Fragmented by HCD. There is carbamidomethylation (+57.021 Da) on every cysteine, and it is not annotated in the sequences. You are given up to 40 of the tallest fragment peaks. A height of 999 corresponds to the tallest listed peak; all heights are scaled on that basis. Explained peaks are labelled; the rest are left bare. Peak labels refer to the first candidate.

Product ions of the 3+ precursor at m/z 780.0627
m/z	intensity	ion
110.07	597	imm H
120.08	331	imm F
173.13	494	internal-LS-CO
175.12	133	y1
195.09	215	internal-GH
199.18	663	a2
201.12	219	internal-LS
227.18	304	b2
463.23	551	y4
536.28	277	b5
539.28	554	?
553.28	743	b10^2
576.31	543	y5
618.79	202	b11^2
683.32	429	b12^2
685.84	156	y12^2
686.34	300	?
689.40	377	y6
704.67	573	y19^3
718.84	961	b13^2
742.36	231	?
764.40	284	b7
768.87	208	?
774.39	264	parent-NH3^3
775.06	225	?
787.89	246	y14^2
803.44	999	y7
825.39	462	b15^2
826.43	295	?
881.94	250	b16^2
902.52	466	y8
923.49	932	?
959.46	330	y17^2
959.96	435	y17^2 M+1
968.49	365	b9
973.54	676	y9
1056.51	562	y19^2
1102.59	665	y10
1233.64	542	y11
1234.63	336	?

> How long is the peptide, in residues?
It has 21 residues.

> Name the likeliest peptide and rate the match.
LLGHDIDFGHMEAVNLLSSNR [near certain]